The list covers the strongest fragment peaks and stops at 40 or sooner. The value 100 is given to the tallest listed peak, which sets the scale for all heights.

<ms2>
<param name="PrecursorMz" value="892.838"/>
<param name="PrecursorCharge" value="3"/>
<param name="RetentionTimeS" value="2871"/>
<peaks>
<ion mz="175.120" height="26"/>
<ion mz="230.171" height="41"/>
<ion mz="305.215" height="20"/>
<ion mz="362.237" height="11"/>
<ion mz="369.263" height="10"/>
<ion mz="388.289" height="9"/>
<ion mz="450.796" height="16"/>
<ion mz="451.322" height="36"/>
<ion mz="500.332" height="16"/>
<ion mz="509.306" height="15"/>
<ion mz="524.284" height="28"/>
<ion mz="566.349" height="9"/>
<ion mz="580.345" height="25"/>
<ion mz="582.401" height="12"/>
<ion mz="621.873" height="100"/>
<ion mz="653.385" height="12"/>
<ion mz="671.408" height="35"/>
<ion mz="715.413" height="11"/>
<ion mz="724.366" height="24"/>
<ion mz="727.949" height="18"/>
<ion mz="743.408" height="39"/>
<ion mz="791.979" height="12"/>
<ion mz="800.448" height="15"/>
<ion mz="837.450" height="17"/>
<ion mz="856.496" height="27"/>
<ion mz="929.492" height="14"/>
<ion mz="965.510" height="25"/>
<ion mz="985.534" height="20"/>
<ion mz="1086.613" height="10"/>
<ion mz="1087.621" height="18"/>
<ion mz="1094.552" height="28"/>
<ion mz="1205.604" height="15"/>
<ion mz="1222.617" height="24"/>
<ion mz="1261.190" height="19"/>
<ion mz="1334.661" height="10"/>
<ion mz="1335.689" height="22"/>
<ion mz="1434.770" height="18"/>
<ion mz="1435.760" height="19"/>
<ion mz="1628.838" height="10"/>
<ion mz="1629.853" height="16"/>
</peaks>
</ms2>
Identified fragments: 175.120 = y1, 524.284 = y4, 724.366 = y6, 837.450 = y7, 965.510 = y8, 1094.552 = y9, 1222.617 = y10, 1335.689 = y11, 1434.770 = y12, 369.263 = b1^2, 450.796 = b2^2, 500.332 = b3^2, 621.873 = b5^2, 671.408 = b6^2, 727.949 = b7^2, 791.979 = b8^2, 856.496 = b9^2, 305.215 = tag ion, 1435.760 = y12 M+1
Matches:
- (tmtpro)-K(tmtpro)YVQDVLQEQLAESVYR [very strong, 99%]
Mods: a TMTpro tag on the N-terminus and a TMTpro tag on K1
Chemical formula: C108[13C]14H196N26[15N]4O36
Monoisotopic mass: 2675.4780 Da
Bonds covered: 12 of 16
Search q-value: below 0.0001
Protein: Nitric oxide synthase 1 (Nos1, Q9Z0J4)
Residues the ladder does not order: Q4-D5, A12-E13, S14-Y16
Probably mixed in: (tmtpro)-GFAYIEFSDK(tmtpro) (2+), giving 451.322 = y1, 509.306 = b2, 566.349 = y2, 580.345 = b3, 653.385 = y3, 743.408 = b4, 800.448 = y4, 929.492 = y5, 985.534 = b6, 1334.661 = b9

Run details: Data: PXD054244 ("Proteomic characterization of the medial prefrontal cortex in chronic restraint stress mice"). Source organism: Mus musculus. The sample: material: medial prefrontal cortex. Proteins were subjected to digestion with trypsin. Instrument = Orbitrap Fusion Lumos.